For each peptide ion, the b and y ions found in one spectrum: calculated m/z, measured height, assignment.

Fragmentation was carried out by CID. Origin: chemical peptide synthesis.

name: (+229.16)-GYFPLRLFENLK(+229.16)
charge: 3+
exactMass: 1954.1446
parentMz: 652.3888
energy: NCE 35
245.184 (2) [y2++]
287.192 (9) [b1]
302.205 (1) [y3++]
366.726 (3) [y4++]
376.276 (72) [y1]
440.260 (7) [y5++]
450.255 (9) [b2]
482.284 (27) [b6++]
489.360 (39) [y2]
496.803 (4) [y6++]
538.826 (21) [b7++]
574.853 (7) [y7++]
597.323 (50) [b3]
603.403 (100) [y3]
612.361 (10) [b8++]
631.395 (53) [y8++]
676.882 (63) [b9++]
679.922 (15) [y9++]
694.376 (7) [b4]
732.445 (21) [y4]
733.903 (39) [b10++]
753.456 (20) [y10++]
790.445 (23) [b11++]
807.460 (18) [b5]
834.987 (25) [y11++]
879.514 (24) [y5]
963.561 (3) [b6]
992.598 (15) [y6]
1076.645 (5) [b7]
1148.699 (15) [y7]
1223.714 (2) [b8]
END

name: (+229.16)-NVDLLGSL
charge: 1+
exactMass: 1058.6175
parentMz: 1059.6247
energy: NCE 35
344.213 (7) [b1]
443.282 (10) [b2]
558.308 (100) [b3]
671.393 (66) [b4]
784.477 (81) [b5]
841.498 (39) [b6]
928.530 (37) [b7]
END

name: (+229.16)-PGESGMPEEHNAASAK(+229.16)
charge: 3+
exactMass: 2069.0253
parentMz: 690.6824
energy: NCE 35
376.276 (23) [y1]
384.244 (1) [b2]
447.313 (28) [y2]
464.264 (16) [y7++]
513.287 (11) [b3]
528.785 (12) [y8++]
534.345 (74) [y3]
593.307 (2) [y9++]
600.319 (4) [b4]
605.382 (81) [y4]
640.793 (48) [b10++]
641.833 (47) [y10++]
657.341 (12) [b5]
676.419 (54) [y5]
697.814 (64) [b11++]
707.353 (1) [y11++]
733.333 (100) [b12++]
735.864 (3) [y12++]
768.851 (63) [b13++]
779.380 (10) [y13++]
788.381 (59) [b6]
790.462 (59) [y6]
812.367 (11) [b14++]
847.886 (3) [b15++]
872.412 (1) [y15++]
885.434 (2) [b7]
927.521 (7) [y7]
1014.476 (34) [b8]
1143.519 (42) [b9]
1280.578 (2) [b10]
1282.659 (2) [y10]
END

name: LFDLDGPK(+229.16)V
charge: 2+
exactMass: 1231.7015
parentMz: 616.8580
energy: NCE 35
261.160 (9) [b2]
315.213 (2) [y4++]
372.726 (3) [y5++]
376.187 (38) [b3]
429.268 (6) [y6++]
475.344 (5) [y2]
486.782 (17) [y7++]
489.271 (18) [b4]
558.319 (84) [b8++]
560.316 (78) [y8++]
572.397 (56) [y3]
604.298 (58) [b5]
629.418 (100) [y4]
661.319 (16) [b6]
744.445 (68) [y5]
758.372 (2) [b7]
857.529 (15) [y6]
972.556 (22) [y7]
END

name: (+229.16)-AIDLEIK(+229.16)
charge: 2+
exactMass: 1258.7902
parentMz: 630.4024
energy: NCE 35
301.207 (23) [b1]
376.276 (80) [y1]
414.291 (23) [b2]
423.760 (1) [y5++]
480.302 (2) [y6++]
489.360 (70) [y2]
529.318 (100) [b3]
618.402 (20) [y3]
642.402 (10) [b4]
731.486 (83) [y4]
771.445 (61) [b5]
846.513 (34) [y5]
884.529 (42) [b6]
959.597 (23) [y6]
END

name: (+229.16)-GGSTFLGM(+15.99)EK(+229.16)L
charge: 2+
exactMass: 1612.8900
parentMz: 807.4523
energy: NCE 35
489.360 (67) [y2]
679.361 (67) [b5]
741.905 (100) [b10++]
792.445 (67) [b6]
END

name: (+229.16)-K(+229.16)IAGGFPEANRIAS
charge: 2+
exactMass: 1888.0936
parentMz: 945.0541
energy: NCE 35
429.227 (1) [y8++]
446.272 (2) [y4]
502.762 (3) [y9++]
559.783 (11) [y11++]
560.315 (5) [y5]
587.428 (44) [b1]
595.302 (2) [y12++]
629.882 (12) [b8++]
631.352 (34) [y6]
665.400 (9) [b9++]
700.512 (24) [b2]
722.422 (19) [b10++]
760.395 (2) [y7]
771.549 (26) [b3]
800.472 (36) [b11++]
828.571 (12) [b4]
857.448 (72) [y8]
885.592 (17) [b5]
892.533 (100) [b13++]
1004.516 (26) [y9]
1032.661 (41) [b6]
1061.537 (8) [y10]
1118.559 (25) [y11]
1129.713 (1) [b7]
1189.596 (33) [y12]
1258.756 (32) [b8]
1302.680 (38) [y13]
1329.793 (5) [b9]
1443.836 (5) [b10]
1599.937 (1) [b11]
END